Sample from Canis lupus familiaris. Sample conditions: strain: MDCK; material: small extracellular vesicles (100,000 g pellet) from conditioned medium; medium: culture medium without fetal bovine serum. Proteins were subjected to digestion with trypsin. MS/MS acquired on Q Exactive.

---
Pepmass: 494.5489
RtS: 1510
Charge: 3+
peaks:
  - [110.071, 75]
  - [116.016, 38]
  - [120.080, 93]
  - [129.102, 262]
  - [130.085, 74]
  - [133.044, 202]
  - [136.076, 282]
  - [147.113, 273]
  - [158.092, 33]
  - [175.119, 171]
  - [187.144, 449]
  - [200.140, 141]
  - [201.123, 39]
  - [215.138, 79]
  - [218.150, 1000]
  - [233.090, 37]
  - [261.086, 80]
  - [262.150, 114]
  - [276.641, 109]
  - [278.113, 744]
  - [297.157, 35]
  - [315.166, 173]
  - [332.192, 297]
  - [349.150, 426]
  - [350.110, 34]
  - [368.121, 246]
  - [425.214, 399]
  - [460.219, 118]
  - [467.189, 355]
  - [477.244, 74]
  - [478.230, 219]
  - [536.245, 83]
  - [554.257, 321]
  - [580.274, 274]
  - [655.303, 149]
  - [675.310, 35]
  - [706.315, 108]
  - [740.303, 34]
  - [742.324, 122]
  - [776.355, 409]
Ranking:
1. DDHVIC(+57.02)STEYSR (0.99)
Modifications: carbamidomethylation on C6
Theoretical neutral mass: 1480.6253 Da
Mass error: -0.3 ppm
Bonds covered: 9 of 11
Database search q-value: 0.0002
Order not fixed by the main ion series: D1-H3
Ions assigned:
425.214 → y3
467.189 → b4
554.257 → y4
136.076 → Y immonium
580.274 → b5
368.121 → b3
133.044 → C(cam) immonium
175.119 → y1
655.303 → y5
460.219 → int(VIC(+57.02)S)
262.150 → y2
536.245 → y4-H2O
110.071 → H immonium
350.110 → b3-H2O
740.303 → b6
158.092 → y1-NH3